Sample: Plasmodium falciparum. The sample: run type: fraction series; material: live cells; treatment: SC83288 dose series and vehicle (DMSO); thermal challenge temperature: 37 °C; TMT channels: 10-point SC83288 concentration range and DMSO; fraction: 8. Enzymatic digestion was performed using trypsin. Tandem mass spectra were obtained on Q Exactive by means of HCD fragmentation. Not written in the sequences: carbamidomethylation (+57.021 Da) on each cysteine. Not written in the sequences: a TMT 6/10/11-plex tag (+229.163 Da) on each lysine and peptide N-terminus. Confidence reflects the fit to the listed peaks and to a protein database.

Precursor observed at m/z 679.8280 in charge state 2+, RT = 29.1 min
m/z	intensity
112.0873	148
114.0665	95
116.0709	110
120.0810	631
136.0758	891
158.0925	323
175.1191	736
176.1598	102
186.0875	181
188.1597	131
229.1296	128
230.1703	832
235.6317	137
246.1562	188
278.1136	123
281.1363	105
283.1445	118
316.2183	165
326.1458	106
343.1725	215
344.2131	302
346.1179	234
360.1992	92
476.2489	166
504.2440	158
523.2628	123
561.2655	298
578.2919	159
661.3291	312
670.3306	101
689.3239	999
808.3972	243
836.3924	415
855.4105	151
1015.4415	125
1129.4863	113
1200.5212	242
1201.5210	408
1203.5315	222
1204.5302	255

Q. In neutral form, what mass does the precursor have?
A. Multiplying (m/z − 1.00728) by 2 gives a neutral mass of 1357.641 Da.

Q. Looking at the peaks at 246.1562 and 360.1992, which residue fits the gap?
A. The difference is 114.0430, which corresponds to asparagine (N), residue mass 114.0429.

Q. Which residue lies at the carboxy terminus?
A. The residue is arginine (R).

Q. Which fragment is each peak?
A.
689.3239 → b4
136.0758 → Imm-Y
230.1703 → intact tag
175.1191 → y1
120.0810 → Imm-F
836.3924 → b5
158.0925 → y1-NH3
661.3291 → a4
344.2131 → b1
561.2655 → b3
808.3972 → a5
346.1179 → CGQ internal
343.1725 → y3-NH3
246.1562 → y2
186.0875 → GQ internal
476.2489 → a2
316.2183 → a1
504.2440 → b2
855.4105 → y7
112.0873 → Imm-R-NH3
229.1296 → y2-NH3
1015.4415 → y8
278.1136 → YN internal
523.2628 → y4
670.3306 → y5
360.1992 → y3

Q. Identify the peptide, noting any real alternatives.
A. NCGQFYNAR (firm)

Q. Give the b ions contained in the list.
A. b1, b2, b3, b4 and b5.